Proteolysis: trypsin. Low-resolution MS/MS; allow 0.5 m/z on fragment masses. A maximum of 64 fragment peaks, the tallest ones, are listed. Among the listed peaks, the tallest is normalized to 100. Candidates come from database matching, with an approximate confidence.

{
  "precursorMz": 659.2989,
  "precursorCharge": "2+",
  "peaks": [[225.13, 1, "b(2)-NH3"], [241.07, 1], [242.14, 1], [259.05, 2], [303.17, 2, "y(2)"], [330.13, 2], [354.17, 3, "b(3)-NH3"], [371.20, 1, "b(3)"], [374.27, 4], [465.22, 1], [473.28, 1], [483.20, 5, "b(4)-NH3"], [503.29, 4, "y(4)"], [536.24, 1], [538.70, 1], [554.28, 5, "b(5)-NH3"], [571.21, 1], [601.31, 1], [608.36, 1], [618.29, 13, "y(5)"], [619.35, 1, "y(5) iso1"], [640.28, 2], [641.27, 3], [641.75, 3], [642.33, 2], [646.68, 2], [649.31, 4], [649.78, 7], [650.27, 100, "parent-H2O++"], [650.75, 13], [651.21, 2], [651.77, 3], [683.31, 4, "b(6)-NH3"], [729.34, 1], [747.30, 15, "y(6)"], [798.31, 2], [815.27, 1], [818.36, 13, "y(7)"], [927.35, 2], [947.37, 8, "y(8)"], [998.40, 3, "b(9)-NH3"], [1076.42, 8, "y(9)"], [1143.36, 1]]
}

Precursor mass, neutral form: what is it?
The expression (m/z − 1.00728) × 2 evaluates to 1316.583 Da.

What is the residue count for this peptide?
Residue count: 11.

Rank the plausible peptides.
1. QLEEAEDEAQR - 0.99